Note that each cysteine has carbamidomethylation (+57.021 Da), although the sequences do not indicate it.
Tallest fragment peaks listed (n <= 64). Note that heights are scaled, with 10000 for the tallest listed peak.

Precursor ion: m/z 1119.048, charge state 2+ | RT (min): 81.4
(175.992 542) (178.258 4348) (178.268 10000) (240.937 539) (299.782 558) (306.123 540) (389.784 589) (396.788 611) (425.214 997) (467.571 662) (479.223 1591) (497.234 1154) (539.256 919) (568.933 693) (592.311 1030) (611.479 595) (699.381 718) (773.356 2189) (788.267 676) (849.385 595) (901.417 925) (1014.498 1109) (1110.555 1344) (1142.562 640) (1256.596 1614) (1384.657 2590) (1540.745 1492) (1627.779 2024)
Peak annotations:
1384.657: y11
773.356: y6
1627.779: y14
1256.596: y10
479.223: b5-H2O
1540.745: y13
497.234: b5
1014.498: y8
592.311: b6-H2O
425.214: y3
901.417: y7
539.256: y4
1142.562: y9
Best hit: (pyro)-QLANSLSGVQNQLQSFNSYR
How sure: confident, 99%
Could also be: n/a
Modifications: cyclisation to pyroglutamate on the N-terminus
Theoretical neutral mass: 2236.0873 Da
Intensity explained: 44%
Protein match: Spectrin beta chain (SPTBN2, A0A096MRI4)
Protein positions: 332-351
Order not shown by the fragments: Q1-S5, G8-V9, S15-F16, S18-R20

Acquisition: Baboons were injected in the striatum with small or large alpha-synuclein proteopathic seeds purified from Parkinson's disease brains to study prion-like spreading in primates. Proteomics of the putamen (local) and entorhinal cortex (distant) was performed to assess temporal and spatial responses to seed injection. The sample: organism: Papio (baboon). Cleavage enzyme: trypsin. MS2 spectra: HCD, acquired on Orbitrap Fusion Lumos.